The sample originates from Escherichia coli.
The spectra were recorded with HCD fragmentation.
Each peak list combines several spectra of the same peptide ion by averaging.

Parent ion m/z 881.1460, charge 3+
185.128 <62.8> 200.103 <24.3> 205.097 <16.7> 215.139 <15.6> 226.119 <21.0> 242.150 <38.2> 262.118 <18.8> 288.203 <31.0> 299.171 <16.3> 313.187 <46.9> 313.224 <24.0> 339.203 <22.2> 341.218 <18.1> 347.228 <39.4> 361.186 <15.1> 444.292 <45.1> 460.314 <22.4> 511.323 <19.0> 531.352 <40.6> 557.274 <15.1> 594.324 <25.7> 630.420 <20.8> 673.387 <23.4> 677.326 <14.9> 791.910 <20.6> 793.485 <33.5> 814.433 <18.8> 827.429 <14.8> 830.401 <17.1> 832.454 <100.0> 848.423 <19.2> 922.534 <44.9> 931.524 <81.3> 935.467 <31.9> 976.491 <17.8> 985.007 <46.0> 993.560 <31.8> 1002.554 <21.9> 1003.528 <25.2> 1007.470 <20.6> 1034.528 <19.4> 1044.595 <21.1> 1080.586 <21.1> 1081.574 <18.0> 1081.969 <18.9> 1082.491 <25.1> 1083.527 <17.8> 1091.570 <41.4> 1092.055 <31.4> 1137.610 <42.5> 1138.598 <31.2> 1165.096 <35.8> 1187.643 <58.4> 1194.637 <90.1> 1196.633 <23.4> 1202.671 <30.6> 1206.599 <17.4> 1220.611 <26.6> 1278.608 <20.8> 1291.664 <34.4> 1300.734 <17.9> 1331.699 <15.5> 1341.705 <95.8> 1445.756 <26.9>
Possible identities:
- ALGVGLSYAVANAIFGGSAEYVALSLK, secure
PTMs: none
Chemical formula: C122H193N29O36
Calculated mass: 2640.4163 Da
Explained intensity: 52%
Bonds covered: 19 of 26
Protein: Alpha-ketoglutarate permease (kgtP, P0AEX3)
Order not shown by the fragments: A1-L2, G5-L6, S7-A9, N12-A13, S25-K27
Matched peaks: 347.228 [y3] | 460.314 [y4] | 531.352 [y5] | 630.420 [y6] | 793.485 [y7] | 922.534 [y8] | 993.560 [y9] | 1080.586 [y10] | 1137.610 [y11] | 1194.637 [y12] | 1341.705 [y13] | 185.128 [b2] | 242.150 [b3] | 341.218 [b4] | 511.323 [b6] | 832.454 [b9] | 931.524 [b10] | 1002.554 [b11] | 1187.643 [b13] | 1300.734 [b14] | 313.224 [a4] | 205.097 [FG internal] | 262.118 [FGG internal] | 299.171 [NAI internal] | 1081.574 [y10 isotope] | 1138.598 [y11 isotope]